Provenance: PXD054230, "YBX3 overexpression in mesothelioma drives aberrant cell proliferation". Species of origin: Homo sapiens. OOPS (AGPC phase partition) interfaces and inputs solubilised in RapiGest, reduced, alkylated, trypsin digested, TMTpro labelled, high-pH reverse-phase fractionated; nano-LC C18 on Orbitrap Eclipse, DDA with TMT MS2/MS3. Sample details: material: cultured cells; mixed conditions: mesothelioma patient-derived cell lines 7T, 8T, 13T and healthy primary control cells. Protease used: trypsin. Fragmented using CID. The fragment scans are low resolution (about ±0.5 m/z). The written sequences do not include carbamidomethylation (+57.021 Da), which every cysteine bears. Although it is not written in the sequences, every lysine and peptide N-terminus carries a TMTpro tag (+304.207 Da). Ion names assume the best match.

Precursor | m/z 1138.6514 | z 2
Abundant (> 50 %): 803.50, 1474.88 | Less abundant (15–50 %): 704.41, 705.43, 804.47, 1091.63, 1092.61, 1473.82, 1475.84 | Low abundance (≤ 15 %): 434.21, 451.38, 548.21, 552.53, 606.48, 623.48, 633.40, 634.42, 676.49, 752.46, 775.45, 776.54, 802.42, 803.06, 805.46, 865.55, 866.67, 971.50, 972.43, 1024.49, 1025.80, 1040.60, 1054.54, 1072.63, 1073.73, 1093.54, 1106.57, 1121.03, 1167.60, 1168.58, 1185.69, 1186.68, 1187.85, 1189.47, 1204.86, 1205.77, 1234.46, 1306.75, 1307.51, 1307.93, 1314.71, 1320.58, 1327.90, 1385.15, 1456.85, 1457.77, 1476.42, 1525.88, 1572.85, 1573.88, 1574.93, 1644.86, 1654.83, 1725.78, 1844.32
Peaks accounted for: y1 +K = 451.38, y2 +T = 552.53, y3 +A = 623.48, y4 +E = 752.46, y5 +L = 865.55, y7 +PE = 1091.63, y8 +L = 1204.86, y11 +PAT = 1473.82, y12 +V = 1572.85, b1 +E = 434.21, b3 +AQ = 633.40, b4 +A = 704.41, b5 +V = 803.50, b7 +PA = 971.50, b8 +T = 1072.63, b9 +L = 1185.69, y3-17 = 606.48, y8-18 = 1186.68, y11-17 = 1456.85, b8-18 = 1054.54, b9-18 = 1167.60, a4 = 676.49, a5 = 775.45, b3 M+1 = 634.42, b4 M+1 = 705.43, b5 M+1 = 804.47, y5 M+1 = 866.67, y11-17 M+1 = 1457.77
Peptide call: EAQAVPATLPELEATK
Conf.: high
Mods: only the fixed ones
Mass error: -1.7 ppm
Intensity explained: 55%
Backbone bonds with an ion: 12 of 15
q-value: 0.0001
Species: Homo sapiens
Measured neutral mass: 2275.288 Da